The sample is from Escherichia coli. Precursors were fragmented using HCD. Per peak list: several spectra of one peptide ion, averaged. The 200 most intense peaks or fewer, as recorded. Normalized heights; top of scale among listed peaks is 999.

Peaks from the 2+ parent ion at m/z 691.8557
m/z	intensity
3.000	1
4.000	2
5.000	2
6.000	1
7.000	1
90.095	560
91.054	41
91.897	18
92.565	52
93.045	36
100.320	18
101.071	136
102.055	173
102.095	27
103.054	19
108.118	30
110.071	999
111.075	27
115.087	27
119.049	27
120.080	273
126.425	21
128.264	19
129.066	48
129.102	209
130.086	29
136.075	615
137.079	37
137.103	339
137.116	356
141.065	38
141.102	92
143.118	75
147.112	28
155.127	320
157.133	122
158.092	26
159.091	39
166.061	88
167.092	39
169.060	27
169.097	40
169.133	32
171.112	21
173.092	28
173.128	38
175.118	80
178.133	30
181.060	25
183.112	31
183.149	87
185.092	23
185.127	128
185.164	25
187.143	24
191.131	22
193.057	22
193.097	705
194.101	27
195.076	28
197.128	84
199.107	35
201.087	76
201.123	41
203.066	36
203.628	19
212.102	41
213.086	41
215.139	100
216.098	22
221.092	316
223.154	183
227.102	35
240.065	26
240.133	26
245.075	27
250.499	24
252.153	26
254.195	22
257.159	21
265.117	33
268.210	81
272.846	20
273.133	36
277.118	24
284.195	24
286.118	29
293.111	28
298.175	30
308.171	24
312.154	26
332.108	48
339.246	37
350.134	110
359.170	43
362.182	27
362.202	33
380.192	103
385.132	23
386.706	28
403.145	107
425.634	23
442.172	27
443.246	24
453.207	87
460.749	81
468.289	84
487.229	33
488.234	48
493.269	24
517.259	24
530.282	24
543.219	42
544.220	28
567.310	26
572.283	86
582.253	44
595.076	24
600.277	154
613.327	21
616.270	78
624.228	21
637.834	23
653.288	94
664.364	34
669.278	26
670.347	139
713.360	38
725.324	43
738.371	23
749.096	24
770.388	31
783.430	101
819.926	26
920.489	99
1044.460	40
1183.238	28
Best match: GYEIHISDEALK(+8.01)
Match probability: 0.99
Elemental formula: C55[13C]6H95N13[15N]2O21
Monoisotopic mass: 1381.6969 Da
Matched intensity: 54%
Bonds covered: 9 of 11
Source protein: Chaperone protein ClpB (clpB, P63284)
Residues: 790-801
Assignments: 110.071 is immonium H; 193.097 is a2; 136.075 is immonium Y; 137.116 is y1-H2O; 155.127 is y1; 221.092 is b2; 102.055 is immonium E; 600.277 is b5; 670.347 is y6; 185.127 is internal AL; 157.133 is internal AL-CO; 350.134 is b3; 403.145 is internal SDEA; 380.192 is internal EIH; 783.430 is y7; 920.489 is y8; 453.207 is internal HISD; 572.283 is a5; 468.289 is y4; 460.749 is y8 2+; 268.210 is y2; 201.087 is internal EA; 332.108 is internal SDE; 201.123 is internal IS; 1044.460 is b9; 713.360 is b6; 173.128 is internal IS-CO; 339.246 is y3; 137.079 is immonium Y M+1; 203.066 is internal SD; 265.117 is internal YE-CO; 183.112 is internal IS-H2O; 173.092 is internal EA-CO; 293.111 is internal YE; 194.101 is a2 M+1; 362.182 is internal EIH-H2O; 245.075 is internal DE; 111.075 is immonium H M+1; 493.269 is internal EIHI